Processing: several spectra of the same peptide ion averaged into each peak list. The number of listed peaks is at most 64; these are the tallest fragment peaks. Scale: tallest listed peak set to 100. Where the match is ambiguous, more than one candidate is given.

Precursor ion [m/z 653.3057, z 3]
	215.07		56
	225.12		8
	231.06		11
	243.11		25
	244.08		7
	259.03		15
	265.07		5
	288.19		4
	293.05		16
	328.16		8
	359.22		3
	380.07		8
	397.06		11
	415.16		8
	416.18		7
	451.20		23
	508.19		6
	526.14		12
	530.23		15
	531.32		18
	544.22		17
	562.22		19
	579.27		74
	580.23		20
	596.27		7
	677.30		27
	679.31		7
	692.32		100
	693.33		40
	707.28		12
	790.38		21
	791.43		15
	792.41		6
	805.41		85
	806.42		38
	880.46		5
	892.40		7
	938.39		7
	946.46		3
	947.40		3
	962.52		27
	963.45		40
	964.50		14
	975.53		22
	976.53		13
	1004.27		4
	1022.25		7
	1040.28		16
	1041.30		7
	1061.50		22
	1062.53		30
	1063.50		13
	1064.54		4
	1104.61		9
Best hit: EESSEYEEGIILQEFR 99%
Residues the ladder does not order: S3-E7, E14-F15
Assigned peaks:
  692.32 y(5)
  805.41 y(6)
  579.27 y(4)
  693.33 y(5) isotope
  806.42 y(6) isotope
  451.20 y(3)
  975.53 y(8)
  580.23 y(4) isotope
  562.22 b(5) or y(4)-NH3
  1040.28 b(9)
  259.03 b(2)
  976.53 y(8) isotope
  707.28 b(6)-H2O
  231.06 a(2)
  1104.61 y(9)
  328.16 b(3)-H2O
  415.16 b(4)-H2O
  1041.30 b(9) isotope
  1022.25 b(9)-H2O
  892.40 b(15)++

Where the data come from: The sample comes from Zea mays. Fragment ions were generated by HCD. MS2 resolution: low (0.5 m/z tolerance).